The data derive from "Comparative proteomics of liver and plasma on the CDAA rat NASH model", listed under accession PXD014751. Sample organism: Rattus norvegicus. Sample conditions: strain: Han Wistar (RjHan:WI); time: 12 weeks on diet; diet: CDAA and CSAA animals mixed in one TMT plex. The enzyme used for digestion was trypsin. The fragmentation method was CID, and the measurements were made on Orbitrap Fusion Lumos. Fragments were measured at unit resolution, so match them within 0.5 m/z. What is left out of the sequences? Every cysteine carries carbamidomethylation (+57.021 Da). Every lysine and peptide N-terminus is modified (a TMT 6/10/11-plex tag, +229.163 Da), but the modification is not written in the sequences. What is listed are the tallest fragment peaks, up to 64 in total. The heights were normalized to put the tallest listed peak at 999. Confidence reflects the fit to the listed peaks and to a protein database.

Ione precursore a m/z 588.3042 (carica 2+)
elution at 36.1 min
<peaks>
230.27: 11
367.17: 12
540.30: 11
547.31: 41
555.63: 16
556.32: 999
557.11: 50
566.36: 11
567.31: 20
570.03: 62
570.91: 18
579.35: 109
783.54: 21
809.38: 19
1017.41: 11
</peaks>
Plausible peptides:
  HSLESAM(+15.99)R [55%]
  HTVSEM(+15.99)AR [15%]
  something unlisted [30%]
More than one sequence is compatible with the scan.
Measured neutral mass: 1174.594 Da
Identified fragments, assuming the first: 367.17: b1, 567.31: b3, 783.54: b5, 579.35: precursor-H2O(2+)